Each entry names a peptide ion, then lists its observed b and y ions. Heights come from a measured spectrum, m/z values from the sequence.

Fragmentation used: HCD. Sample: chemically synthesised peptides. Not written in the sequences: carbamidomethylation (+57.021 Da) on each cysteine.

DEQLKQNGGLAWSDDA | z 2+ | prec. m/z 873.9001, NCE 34
205.082;77 = y2
245.077;58 = b2
373.135;100 = b3
407.141;27 = y4
486.219;36 = b4
542.275;19 = b10^2+
593.220;27 = y5
742.373;26 = b6
856.416;26 = b7
970.459;21 = b9
1083.543;23 = b10
1154.580;27 = b11

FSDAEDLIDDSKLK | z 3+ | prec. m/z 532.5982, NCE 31
147.113;30 = y1
235.108;22 = b2
260.197;23 = y2
350.135;6 = b3
353.193;4 = y6^2+
409.735;12 = y7^2+
475.324;14 = y4
523.790;12 = y9^2+
550.214;5 = b5
588.311;9 = y10^2+
590.351;20 = y5
623.830;24 = y11^2+
665.241;22 = b6
681.343;49 = y12^2+
705.378;100 = y6
724.859;54 = y13^2+
778.325;17 = b7
818.462;48 = y7
931.546;9 = y8
1046.573;19 = y9

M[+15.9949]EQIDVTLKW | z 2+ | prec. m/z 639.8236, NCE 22
205.097;100 = y1
277.085;55 = b2
333.192;90 = y2
405.144;60 = b3
446.276;25 = y3
518.228;43 = b4
537.779;30 = b9^2+
547.324;83 = y4
633.255;28 = b5
646.392;22 = y5
732.323;61 = b6
761.419;67 = y6
833.371;37 = b7
874.503;70 = y7
946.455;68 = b8
1002.562;74 = y8
1074.550;43 = b9
1131.604;10 = y9

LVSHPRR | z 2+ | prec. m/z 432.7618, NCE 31
175.119;100 = y1
213.160;23 = b2
283.169;25 = y4^2+
326.686;52 = y5^2+
331.220;4 = y2
376.220;34 = y6^2+
428.273;50 = y3
437.251;15 = b4
565.332;9 = y4
652.364;34 = y5
690.405;32 = b6
751.432;5 = y6